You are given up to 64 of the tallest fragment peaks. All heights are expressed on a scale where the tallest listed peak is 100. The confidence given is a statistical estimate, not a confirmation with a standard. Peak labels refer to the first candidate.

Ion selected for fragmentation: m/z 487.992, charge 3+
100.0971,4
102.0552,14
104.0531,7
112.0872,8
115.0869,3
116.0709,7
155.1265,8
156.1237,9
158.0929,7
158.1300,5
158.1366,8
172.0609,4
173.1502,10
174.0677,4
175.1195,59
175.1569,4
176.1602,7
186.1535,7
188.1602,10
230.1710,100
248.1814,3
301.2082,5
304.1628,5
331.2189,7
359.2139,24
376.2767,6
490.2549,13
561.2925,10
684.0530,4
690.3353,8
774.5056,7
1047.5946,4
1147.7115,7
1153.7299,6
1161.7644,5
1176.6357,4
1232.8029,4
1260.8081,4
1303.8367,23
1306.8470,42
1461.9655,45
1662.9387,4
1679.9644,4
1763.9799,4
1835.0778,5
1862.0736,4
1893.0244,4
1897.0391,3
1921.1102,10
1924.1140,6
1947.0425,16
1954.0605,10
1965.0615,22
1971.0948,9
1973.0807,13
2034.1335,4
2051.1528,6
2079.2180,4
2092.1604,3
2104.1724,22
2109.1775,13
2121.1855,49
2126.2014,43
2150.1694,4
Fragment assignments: 376.28 (y1 +K(tmt)), 1161.76 (y6), 301.21 (b1 +(tmt)-A), 1461.97 (precursor), 102.06 (imm E), 230.17 (tag ion)
Best candidate: (tmt)-ALK(tmt)EVSK(tmt) (weak)

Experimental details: Source organism: Homo sapiens. Conditions of this sample: strain: iPSC line with NKX2-1 GFP and SFTPC tdTomato reporters; material: iPSC-derived alveolar epithelial type 2 cells; genotype: doxycycline-inducible KRAS G12D in AAVS1; extract: whole proteome; tmt mix: doxycycline vs vehicle. Digest: trypsin. The mass spectrometer was Q Exactive HF-X. Fragment peaks have been charge-reduced to 1+ wherever their charge could be determined.